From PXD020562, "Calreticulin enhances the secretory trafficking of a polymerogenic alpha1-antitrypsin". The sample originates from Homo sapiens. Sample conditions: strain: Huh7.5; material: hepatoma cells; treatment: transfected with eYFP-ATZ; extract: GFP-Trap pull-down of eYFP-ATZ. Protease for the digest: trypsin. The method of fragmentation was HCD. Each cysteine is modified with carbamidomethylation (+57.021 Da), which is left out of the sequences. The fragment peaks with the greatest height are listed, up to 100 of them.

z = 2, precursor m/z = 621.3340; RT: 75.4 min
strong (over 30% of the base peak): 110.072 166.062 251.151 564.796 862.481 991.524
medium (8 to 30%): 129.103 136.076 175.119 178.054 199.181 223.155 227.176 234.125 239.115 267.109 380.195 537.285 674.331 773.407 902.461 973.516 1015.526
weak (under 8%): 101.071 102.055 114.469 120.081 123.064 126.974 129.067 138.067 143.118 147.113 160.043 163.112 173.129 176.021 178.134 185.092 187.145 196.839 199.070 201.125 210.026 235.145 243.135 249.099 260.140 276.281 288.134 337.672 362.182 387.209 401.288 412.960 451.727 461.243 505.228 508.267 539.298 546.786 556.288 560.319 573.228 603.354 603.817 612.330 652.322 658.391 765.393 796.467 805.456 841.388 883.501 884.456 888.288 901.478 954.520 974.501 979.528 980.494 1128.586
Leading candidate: IHEGFQELLR
Assignment confidence: 99%
Modified residues: none
Monoisotopic mass: 1240.6564 Da
Mass error: -2.4 ppm
Bond coverage: 7 of 9
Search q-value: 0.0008
From protein: Alpha-1-antitrypsin (SERPINA1, P01009)
Protein positions: 116-125
Taxon: Homo sapiens
Cleavage: one end was not made by the enzyme
Labelled peaks: [(101.07, "imm. Q"), (102.06, "imm. E"), (110.07, "imm. H"), (120.08, "imm. F"), (175.12, "y1"), (199.18, "LL-28 internal"), (223.16, "a2"), (227.18, "LL internal"), (239.12, "HE-28 internal"), (243.14, "EL internal"), (249.10, "HE-18 internal"), (251.15, "b2"), (267.11, "HE internal"), (362.18, "b3-18"), (380.20, "b3"), (401.29, "y3"), (556.29, "y9-17^2"), (564.80, "y9^2"), (612.33, "parent-18^2"), (658.39, "y5"), (805.46, "y6"), (841.39, "b7"), (862.48, "y7"), (973.52, "y8-18"), (974.50, "y8-17"), (991.52, "y8"), (1128.59, "y9")]